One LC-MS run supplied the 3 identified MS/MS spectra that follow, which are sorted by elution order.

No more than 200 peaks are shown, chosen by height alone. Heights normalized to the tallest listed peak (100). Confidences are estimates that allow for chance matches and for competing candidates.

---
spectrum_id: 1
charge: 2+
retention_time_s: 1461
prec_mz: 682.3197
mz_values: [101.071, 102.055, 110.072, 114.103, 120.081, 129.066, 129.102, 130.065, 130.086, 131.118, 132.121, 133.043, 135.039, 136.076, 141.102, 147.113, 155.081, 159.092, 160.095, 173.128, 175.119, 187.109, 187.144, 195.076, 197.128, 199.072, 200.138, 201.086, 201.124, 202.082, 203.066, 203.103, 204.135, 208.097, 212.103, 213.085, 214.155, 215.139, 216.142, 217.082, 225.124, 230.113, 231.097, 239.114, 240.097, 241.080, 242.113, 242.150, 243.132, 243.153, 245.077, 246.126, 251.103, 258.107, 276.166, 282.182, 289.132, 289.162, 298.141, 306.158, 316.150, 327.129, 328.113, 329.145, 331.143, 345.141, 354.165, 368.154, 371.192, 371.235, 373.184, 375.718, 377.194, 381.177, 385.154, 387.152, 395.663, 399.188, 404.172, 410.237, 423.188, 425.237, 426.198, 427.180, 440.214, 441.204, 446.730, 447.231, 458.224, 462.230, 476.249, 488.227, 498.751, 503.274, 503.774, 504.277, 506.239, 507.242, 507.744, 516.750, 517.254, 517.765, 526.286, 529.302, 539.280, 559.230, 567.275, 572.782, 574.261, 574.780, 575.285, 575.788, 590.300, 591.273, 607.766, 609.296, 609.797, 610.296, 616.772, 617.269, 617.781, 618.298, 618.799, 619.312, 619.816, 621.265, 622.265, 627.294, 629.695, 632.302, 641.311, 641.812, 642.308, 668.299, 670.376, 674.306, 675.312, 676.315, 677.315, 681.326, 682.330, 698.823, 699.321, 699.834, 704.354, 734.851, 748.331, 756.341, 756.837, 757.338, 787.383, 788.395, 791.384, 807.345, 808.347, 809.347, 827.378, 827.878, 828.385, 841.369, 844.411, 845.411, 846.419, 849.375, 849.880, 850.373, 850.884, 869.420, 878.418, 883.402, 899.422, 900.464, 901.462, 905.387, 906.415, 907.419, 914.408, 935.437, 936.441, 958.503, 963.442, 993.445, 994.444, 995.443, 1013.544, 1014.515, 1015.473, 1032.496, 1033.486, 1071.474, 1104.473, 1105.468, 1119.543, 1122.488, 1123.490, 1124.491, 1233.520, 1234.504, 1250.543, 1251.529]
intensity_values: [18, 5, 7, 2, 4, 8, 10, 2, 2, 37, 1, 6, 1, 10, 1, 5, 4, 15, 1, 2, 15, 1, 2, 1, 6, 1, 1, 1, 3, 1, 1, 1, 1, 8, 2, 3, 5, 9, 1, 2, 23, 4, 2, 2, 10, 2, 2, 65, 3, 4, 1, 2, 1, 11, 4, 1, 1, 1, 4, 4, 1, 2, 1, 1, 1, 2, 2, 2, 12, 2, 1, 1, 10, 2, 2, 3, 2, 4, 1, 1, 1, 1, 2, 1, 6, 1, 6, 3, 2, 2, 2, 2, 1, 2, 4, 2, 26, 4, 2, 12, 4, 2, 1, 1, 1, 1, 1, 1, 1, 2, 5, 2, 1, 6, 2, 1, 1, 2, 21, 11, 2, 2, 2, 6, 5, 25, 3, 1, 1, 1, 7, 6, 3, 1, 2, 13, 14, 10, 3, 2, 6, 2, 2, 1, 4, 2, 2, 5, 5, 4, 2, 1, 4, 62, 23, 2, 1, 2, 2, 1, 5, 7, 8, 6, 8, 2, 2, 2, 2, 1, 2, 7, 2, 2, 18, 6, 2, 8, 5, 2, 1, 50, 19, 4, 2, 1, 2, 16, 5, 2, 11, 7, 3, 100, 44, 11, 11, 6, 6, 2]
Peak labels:
y1 175.119
y2 306.158
y3 377.194
y4 506.239
y5 621.265
y6 807.345
y6^2 404.172
y7 906.415
y8 993.445
y9 1122.488
y10 1250.543
b2 242.150
b3 371.192
b4 458.224
y2-NH3 289.132
y4-H2O 488.227
y6-NH3^2 395.663
y9-H2O 1104.473
y10-NH3 1233.520
y10-H2O^2 616.772
b2-NH3 225.124
b3-NH3 354.165
b4-H2O 440.214
b5-H2O 539.280
b7-NH3 841.369
a2 214.155
SV internal 187.109
ES-H2O internal 199.072
EA internal 201.086
ES internal 217.082
QE-CO internal 230.113
QE-H2O internal 240.097
DE internal 245.077
QE internal 258.107
ESV-H2O internal 298.141
ESV internal 316.150
QES-H2O internal 327.129
QES internal 345.141
SVW internal 373.184
immonium Q 101.071
immonium E 102.055
immonium W 159.092
immonium W M+1 160.095
b2 M+1 243.153
y4 M+1 507.242
y10-H2O^2 M+1 617.269
y5 M+1 622.265
y6 M+1 808.347
y6 M+2 809.347
y7 M+1 907.419
y8 M+1 994.444
y8 M+2 995.443
y9-H2O M+1 1105.468
y9 M+1 1123.490
y9 M+2 1124.491
Interpretation: IQESVWDEAMR 0.99
Error: +0.8 ppm | Stretches of unproven order: none

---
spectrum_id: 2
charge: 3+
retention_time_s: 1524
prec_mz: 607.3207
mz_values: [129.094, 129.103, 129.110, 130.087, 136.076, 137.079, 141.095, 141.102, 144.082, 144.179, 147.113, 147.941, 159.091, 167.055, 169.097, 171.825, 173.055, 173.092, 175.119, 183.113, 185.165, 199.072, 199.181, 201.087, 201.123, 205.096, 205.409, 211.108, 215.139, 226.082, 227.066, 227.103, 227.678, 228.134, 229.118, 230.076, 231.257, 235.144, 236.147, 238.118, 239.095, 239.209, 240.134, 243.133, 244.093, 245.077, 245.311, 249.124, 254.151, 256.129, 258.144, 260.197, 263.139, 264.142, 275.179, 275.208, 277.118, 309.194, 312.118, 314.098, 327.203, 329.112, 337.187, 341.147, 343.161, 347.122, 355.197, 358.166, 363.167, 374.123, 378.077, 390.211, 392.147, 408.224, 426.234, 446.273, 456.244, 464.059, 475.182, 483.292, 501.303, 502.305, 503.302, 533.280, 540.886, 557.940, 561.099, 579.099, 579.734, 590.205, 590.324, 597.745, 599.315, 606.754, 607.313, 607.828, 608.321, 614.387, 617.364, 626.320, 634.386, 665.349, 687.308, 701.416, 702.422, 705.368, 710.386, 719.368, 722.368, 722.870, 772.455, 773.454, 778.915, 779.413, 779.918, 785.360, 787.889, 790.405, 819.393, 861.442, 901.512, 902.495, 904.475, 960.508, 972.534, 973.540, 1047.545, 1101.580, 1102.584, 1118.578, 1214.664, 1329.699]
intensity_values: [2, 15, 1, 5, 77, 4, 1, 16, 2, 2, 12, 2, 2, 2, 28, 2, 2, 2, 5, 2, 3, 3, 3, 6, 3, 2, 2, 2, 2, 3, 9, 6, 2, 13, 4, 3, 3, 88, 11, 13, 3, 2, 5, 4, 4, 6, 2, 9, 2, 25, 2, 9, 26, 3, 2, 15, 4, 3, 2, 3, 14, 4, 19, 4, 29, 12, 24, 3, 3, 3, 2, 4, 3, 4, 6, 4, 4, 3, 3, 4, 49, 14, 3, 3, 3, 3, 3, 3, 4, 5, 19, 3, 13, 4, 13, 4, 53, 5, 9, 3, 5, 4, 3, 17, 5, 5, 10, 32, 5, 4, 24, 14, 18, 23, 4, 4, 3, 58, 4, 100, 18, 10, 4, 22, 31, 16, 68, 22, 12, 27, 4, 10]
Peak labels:
y1 147.113
y2 275.208
y4 501.303
y5 614.387
y6 701.416
y7 772.455
y9 972.534
y10 1101.580
y11 1214.664
y12 1329.699
y12^2 665.349
y13^2 722.368
y14^2 778.915
b2 263.139
y1-H2O 129.103
y1-NH3 130.087
y4-H2O 483.292
y11-NH3^2 599.315
a2 235.144
VLN internal 327.203
PEK-H2O internal 337.187
LND internal 343.161
PEK internal 355.197
LNDL internal 456.244
immonium Y 136.076
immonium Y M+1 137.079
a2 M+1 236.147
b2 M+1 264.142
y4 M+1 502.305
y6 M+1 702.422
y13^2 M+1 722.870
y7 M+1 773.454
y14^2 M+1 779.413
y14^2 M+2 779.918
y9 M+1 973.540
y10 M+1 1102.584
Interpretation: YVLNDLEAEASLPEKK as its M+1 isotope 0.90
Stretches of unproven order: Y1-V2, A8-E9, P13-E14

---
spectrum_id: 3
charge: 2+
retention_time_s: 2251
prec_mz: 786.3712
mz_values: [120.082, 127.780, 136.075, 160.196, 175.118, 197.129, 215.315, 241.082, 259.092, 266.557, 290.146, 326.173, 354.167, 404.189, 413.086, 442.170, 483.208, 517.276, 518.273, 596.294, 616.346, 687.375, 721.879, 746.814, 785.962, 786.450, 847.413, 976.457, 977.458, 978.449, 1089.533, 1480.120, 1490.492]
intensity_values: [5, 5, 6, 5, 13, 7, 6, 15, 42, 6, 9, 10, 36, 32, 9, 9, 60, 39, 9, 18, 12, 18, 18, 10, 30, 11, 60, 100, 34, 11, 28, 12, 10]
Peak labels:
y1 175.118
y2 290.146
y3 404.189
y4 517.276
y5 616.346
y6 687.375
y7 847.413
y8 976.457
y9 1089.533
b3 354.167
b4 483.208
b5 596.294
a2 197.129
a3 326.173
EE-H2O internal 241.082
EE internal 259.092
y8 M+1 977.458
Interpretation: (-17.03)-QLEEIEC(+57.02)AVLNDR 0.99
Error: -1.2 ppm | Stretches of unproven order: Q1-E3

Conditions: Sample species: Homo sapiens. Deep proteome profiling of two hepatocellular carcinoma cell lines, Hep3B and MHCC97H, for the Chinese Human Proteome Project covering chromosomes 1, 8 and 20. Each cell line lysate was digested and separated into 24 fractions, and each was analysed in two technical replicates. Ion dissociation was performed by HCD.